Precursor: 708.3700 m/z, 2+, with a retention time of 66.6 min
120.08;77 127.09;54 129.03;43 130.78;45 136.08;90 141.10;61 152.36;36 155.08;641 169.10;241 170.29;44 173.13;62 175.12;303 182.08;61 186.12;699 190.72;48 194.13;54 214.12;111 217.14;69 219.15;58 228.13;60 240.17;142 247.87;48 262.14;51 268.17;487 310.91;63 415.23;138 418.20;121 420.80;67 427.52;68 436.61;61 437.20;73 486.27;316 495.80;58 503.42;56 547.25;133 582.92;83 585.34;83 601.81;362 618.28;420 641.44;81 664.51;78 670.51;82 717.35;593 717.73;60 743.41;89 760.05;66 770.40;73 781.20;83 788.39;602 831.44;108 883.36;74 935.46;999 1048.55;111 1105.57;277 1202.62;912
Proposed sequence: NVPGIFAVAEQDR
Conf.: 99%
Competing matches: nothing close
PTMs: none
Chemical formula: C62H98N18O20
Explained intensity: 75%
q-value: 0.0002
Protein: Hypoxanthine-guanine phosphoribosyltransferase (THSYN_09390, A0A2K8U6G5)
Location: 171-183
Precursor neutral mass: 1414.725 Da
Residues whose order the peaks leave open: N1-V2, Q11-D12
Peak identities:
120.08;77 [F immonium] 127.09;54 [internal PG-CO] 129.03;43 [?] 130.78;45 [?] 136.08;90 [?] 141.10;61 [?] 152.36;36 [?] 155.08;641 [internal PG] 169.10;241 [?] 170.29;44 [?] 173.13;62 [?] 175.12;303 [y1] 182.08;61 [?] 186.12;699 [a2] 190.72;48 [?] 194.13;54 [?] 214.12;111 [b2] 217.14;69 [?] 219.15;58 [?] 228.13;60 [?] 240.17;142 [?] 247.87;48 [?] 262.14;51 [?] 268.17;487 [internal PGI] 310.91;63 [?] 415.23;138 [internal PGIF] 418.20;121 [y3] 420.80;67 [?] 427.52;68 [?] 436.61;61 [?] 437.20;73 [?] 486.27;316 [internal PGIFA] 495.80;58 [?] 503.42;56 [?] 547.25;133 [y4] 582.92;83 [?] 585.34;83 [internal PGIFAV] 601.81;362 [y11++] 618.28;420 [y5] 641.44;81 [?] 664.51;78 [?] 670.51;82 [?] 717.35;593 [y6] 717.73;60 [?] 743.41;89 [?] 760.05;66 [?] 770.40;73 [?] 781.20;83 [?] 788.39;602 [y7] 831.44;108 [?] 883.36;74 [?] 935.46;999 [y8] 1048.55;111 [y9] 1105.57;277 [y10] 1202.62;912 [y11]

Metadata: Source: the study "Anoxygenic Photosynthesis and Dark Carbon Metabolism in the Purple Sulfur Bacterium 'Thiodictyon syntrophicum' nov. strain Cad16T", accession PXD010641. The sample was sourced from Candidatus Thiodictyon syntrophicum str. Cad16. Digestion of the proteins employed trypsin. Instrument: Q Exactive (fragmentation by HCD).